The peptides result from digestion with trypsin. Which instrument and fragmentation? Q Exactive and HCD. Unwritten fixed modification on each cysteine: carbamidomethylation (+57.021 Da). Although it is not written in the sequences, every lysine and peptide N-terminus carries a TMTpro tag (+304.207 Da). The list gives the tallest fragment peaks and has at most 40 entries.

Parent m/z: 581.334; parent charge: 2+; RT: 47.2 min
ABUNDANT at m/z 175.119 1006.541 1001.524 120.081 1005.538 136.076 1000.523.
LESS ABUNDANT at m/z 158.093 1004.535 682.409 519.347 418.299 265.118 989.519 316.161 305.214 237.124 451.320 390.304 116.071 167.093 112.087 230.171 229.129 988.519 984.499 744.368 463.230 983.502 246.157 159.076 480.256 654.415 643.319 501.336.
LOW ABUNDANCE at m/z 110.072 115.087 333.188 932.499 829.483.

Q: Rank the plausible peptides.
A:
1. LTYFSAR (confident, 99%)

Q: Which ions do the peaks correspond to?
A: imm(R-NH3) = 112.087, imm(F) = 120.081, imm(Y) = 136.076, y1-NH3+ = 158.093, internal SA = 159.076, y1+ = 175.119, y2-NH3+ = 229.129, internal TY-CO = 237.124, y2+ = 246.157, internal TY = 265.118, tag ion = 305.214, y3-NH3+ = 316.161, y3+ = 333.188, a1+ = 390.304, b1+ = 418.299, y4-NH3+ = 463.230, y4+ = 480.256, b2-H2O+ = 501.336, b2+ = 519.347, y5+ = 643.319, a3+ = 654.415, b3+ = 682.409, y6+ = 744.368, b4+ = 829.483

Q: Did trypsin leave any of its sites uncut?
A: No, none.

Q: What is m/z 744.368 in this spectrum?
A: m/z: 744.368 | Ion: y6+ | Description: the last 6 residues (TYFSAR), charge 1+